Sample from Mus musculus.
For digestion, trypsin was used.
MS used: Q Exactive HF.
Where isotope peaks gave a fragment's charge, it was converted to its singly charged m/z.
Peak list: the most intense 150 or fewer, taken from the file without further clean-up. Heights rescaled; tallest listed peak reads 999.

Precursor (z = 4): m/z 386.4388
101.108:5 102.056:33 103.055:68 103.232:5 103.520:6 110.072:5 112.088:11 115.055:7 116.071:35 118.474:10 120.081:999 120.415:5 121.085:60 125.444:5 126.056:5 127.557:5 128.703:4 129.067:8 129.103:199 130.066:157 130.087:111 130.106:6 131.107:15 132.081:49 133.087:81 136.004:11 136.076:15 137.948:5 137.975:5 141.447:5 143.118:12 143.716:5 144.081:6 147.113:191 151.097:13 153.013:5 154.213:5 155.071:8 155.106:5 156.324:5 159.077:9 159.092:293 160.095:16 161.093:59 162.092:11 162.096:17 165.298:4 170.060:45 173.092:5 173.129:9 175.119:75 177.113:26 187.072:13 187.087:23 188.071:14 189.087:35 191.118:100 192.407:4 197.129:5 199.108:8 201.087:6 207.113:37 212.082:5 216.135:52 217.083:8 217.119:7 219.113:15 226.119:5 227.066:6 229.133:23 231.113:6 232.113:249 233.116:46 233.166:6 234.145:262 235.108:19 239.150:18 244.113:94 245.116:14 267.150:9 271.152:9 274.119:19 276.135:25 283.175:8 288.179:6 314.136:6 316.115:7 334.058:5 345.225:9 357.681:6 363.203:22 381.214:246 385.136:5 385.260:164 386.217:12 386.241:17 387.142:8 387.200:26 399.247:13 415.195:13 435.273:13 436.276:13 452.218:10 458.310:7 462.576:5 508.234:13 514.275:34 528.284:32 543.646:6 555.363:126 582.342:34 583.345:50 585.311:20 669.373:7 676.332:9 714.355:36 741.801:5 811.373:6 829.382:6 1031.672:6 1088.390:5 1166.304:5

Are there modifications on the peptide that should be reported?
Negative.

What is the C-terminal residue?
It is lysine (K).

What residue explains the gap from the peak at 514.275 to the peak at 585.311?
The gap amounts to 71.036; the matching residue is alanine (A) at residue mass 71.037.

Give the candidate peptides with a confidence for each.
NRKDAEDWFFSK (99%)

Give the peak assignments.
101.108 (Imm-K), 102.056 (Imm-E), 112.088 (Imm-R-NH3), 120.081 (Imm-F), 121.085 (Imm-F iso1), 129.103 (y(1)-H2O), 130.087 (y(1)-NH3), 130.106 (y(1)-H2O iso1), 147.113 (y(1)), 159.077 (internal DA-CO), 159.092 (Imm-W), 160.095 (Imm-W iso1), 173.092 (internal AE-CO), 187.072 (internal DA), 201.087 (internal AE), 207.113 (internal FS-CO), 216.135 (y(2)-H2O), 217.119 (y(2)-NH3), 234.145 (y(2)), 235.108 (internal FS), 271.152 (b(2)), 316.115 (internal DAE), 357.681 (b(6)²⁺), 363.203 (y(3)-H2O), 381.214 (y(3)), 399.247 (b(3)), 415.195 (b(7)²⁺), 508.234 (b(8)²⁺), 514.275 (b(4)), 528.284 (y(4)), 585.311 (b(5)), 714.355 (b(6)), 811.373 (b(7)-H2O), 829.382 (b(7))

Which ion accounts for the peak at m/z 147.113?
Assignment for m/z 147.113: y(1), i.e. the last residue (K), charge 1+.

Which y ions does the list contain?
y1, y2, y3 and y4.

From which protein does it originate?
Keratin, type I cytoskeletal 17 (Krt17, Q9QWL7), residues 267 to 278; number of other genes with the same peptide: 1.

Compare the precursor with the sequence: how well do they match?
The theoretical value, m/z 386.4388, yields a relative error of -0.1 ppm.